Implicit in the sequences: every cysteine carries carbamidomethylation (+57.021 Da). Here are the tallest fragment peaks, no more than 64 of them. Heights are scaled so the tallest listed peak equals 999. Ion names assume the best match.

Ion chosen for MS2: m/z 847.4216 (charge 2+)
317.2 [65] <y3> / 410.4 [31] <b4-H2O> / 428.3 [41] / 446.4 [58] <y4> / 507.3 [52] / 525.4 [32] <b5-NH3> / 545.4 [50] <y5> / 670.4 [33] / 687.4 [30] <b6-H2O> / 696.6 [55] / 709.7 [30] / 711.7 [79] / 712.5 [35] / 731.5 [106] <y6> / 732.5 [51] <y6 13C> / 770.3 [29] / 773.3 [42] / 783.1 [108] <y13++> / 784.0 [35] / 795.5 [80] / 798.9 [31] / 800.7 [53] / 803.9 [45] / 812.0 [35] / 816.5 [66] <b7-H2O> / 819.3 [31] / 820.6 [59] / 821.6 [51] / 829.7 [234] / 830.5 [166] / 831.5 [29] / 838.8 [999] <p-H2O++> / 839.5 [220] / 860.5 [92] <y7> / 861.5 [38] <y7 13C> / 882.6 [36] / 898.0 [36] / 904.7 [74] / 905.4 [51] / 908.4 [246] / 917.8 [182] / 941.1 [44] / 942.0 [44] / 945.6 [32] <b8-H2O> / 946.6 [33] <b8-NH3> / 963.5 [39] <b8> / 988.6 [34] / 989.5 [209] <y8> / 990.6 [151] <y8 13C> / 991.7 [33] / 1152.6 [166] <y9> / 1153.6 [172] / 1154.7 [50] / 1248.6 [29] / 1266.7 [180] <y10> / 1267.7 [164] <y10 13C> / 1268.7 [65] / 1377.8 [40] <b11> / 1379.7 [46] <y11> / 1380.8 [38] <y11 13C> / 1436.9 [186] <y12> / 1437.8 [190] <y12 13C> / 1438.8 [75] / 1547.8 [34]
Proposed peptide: EKGLNYEEWVEGLK (confident)
Modified residues: none; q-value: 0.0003; Measured neutral mass: 1692.829 Da; Order taken from the database: G12-K14

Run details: The sample was sourced from Chlamydomonas reinhardtii. Sample details: run type: fraction series; strain: UTEX 2337 (cell wall-less); material: whole cells; extract: nuclear extract (CelLytic PN kit); method: size exclusion fractionation (BioSep-SEC-s4000), Orbitrap Fusion; fraction: 34. The protein sample was treated with trypsin for digestion. Fragments were measured at unit resolution, so match them within 0.5 m/z.